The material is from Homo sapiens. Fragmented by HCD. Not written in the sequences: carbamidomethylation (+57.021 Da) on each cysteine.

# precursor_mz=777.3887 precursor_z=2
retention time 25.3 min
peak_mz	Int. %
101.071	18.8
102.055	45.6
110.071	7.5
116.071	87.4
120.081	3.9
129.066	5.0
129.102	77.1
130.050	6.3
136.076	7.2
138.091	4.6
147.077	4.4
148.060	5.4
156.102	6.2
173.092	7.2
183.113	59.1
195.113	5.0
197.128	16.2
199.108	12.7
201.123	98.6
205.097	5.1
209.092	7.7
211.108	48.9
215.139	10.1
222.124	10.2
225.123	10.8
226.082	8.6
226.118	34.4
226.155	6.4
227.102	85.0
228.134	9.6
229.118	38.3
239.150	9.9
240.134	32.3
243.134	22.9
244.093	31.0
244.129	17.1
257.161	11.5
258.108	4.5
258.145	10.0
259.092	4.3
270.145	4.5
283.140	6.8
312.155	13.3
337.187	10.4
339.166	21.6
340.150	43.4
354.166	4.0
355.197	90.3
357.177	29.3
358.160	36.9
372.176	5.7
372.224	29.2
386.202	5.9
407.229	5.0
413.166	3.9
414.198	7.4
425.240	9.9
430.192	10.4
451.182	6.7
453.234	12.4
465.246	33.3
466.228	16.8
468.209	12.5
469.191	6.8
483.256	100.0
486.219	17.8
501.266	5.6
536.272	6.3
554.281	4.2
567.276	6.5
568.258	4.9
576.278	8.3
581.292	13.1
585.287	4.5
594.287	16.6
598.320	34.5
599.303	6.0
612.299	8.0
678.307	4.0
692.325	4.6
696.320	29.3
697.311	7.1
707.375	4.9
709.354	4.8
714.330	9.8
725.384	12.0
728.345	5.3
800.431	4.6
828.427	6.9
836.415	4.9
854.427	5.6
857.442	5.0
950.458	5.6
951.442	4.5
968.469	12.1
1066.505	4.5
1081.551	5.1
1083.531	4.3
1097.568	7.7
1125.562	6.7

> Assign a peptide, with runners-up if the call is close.
EVELNELEPEKQP (0.99)

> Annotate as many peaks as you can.
- 116.071: y1
- 244.129: y2
- 372.224: y3
- 501.266: y4
- 598.320: y5
- 1083.531: y9
- 229.118: b2
- 358.160: b3
- 585.287: b5
- 714.330: b6
- 226.118: y2-H2O
- 227.102: y2-NH3
- 355.197: y3-NH3
- 483.256: y4-H2O
- 581.292: y5-NH3
- 709.354: y6-H2O
- 1066.505: y9-NH3
- 211.108: b2-H2O
- 340.150: b3-H2O
- 453.234: b4-H2O
- 567.276: b5-H2O
- 568.258: b5-NH3
- 696.320: b6-H2O
- 102.055: a1
- 201.123: a2
- 215.139: int(EL-CO)
- 225.123: int(EL-H2O)
- 226.082: int(NE-H2O)
- 228.134: int(LN)
- 240.134: int(EK-H2O)
- 243.134: int(EL)
- 244.093: int(NE)
- 257.161: int(KQ)
- 258.145: int(EK)
- 339.166: int(ELN-H2O)
- 354.166: int(ELE-H2O)
- 357.177: int(ELN)
- 372.176: int(ELE)
- 386.202: int(EKQ)
- 486.219: int(ELNE)
- 101.071: Imm-Q

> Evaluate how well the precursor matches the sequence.
Calculation gives m/z 777.3883, hence an error of +0.5 ppm.

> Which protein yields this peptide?
Amino acid transporter heavy chain SLC3A2 (SLC3A2, P08195), residues 112 to 124.